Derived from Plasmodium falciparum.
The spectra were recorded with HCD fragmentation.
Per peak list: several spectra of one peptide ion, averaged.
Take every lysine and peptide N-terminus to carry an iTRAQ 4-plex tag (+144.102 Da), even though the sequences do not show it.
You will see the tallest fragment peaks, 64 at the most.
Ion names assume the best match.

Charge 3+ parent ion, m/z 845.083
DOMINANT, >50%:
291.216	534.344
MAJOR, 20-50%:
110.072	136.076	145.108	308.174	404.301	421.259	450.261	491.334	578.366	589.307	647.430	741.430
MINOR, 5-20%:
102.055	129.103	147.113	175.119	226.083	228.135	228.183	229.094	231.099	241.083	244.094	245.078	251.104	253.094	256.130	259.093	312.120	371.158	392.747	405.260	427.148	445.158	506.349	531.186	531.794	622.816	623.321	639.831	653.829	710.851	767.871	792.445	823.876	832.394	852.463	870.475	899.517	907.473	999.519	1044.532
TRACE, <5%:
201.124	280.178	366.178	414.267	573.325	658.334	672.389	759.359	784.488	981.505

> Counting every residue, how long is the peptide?
A total of 18 residues.

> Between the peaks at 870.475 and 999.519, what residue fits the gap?
Gap: 129.044 | Match: glutamate (E) | Residue mass: 129.043

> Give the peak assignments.
291.22 y1 +K, 404.30 y2 +I, 491.33 y3 +S, 578.37 y4 +S, 741.43 y5 +Y, 870.48 y6 +E, 999.52 y7 +E, 308.17 b1 +Y, 421.26 b2 +I, 534.34 b3 +I, 647.43 b4 +I, 784.49 b5 +H, 392.75 b5²⁺, 899.52 b6 +D, 450.26 b6²⁺, 531.79 b7²⁺ +Y, 589.31 b8²⁺ +D, 653.83 b9²⁺ +E, 710.85 b10²⁺ +N, 767.87 b11²⁺ +N, 832.39 b12²⁺ +E, 852.46 y6-H2O, 981.51 y7-H2O, 759.36 b11-NH3²⁺, 823.88 b12-NH3²⁺, 280.18 a1, 506.35 a3, 201.12 int SI, 226.08 int EN-H2O, 229.09 int NN, 231.10 int EE-CO, 241.08 int EE-H2O, 244.09 int EN, 245.08 int DE, 251.10 int YS, 253.09 int HD, 259.09 int EE, 366.18 int IHD, 531.19 int HDYD, 102.06 immonium E, 110.07 immonium H, 136.08 immonium Y, 145.11 tag ion

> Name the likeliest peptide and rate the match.
YIIIHDYDENNEEYSSIK 99%

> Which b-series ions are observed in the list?
b1, b2, b3, b4, b5, b6, b7, b8, b9, b10, b11 and b12.

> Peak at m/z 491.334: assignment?
For m/z 491.334, the assignment is y3: the last 3 residues (SIK), charge 1+.

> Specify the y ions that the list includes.
y1, y2, y3, y4, y5, y6 and y7.